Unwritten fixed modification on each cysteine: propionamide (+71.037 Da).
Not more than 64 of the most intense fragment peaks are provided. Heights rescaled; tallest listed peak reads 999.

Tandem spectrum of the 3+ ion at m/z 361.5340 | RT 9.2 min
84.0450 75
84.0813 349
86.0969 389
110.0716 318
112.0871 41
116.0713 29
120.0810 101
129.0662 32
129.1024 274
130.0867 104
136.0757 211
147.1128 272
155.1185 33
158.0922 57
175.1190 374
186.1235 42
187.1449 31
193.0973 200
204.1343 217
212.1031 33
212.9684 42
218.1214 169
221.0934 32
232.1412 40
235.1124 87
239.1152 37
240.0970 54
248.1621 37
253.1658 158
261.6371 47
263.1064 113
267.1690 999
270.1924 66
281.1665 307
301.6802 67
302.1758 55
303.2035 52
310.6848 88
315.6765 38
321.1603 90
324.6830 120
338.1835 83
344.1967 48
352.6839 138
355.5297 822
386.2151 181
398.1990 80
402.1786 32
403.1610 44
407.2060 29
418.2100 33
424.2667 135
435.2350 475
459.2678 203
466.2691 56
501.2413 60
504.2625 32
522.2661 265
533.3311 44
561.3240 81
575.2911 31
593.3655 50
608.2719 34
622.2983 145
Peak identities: y1 (175.12) | y2 (338.18) | y3 (435.24) | y3^2+ (218.12) | y4 (522.27) | y4^2+ (261.64) | y7^2+ (407.21) | b2 (270.19) | b4 (424.27) | b5 (561.32) | b5^2+ (281.17) | b6^2+ (324.68) | y1-NH3 (158.09) | y3-NH3 (418.21) | y7-H2O^2+ (398.20) | b2-NH3 (253.17) | b6-H2O^2+ (315.68) | a5 (533.33) | p-H2O^3+ (355.53) | imm L/I (86.10) | imm H (110.07) | imm R-NH3 (112.09) | imm Y (136.08)
Top candidate: IRPGHSPYR - 99%
PTMs: none | Mass error: +1.9 ppm | Protein's organism: Bos taurus | Observed mass: 1081.580 Da

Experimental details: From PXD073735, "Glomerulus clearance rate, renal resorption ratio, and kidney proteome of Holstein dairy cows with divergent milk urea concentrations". The material is from Bos taurus. Conditions of this sample: strain: German Holstein; material: kidney cortex and medulla; medium: total mixed ration, 15% crude protein. Enzyme: trypsin. Instrument: Q Exactive HF.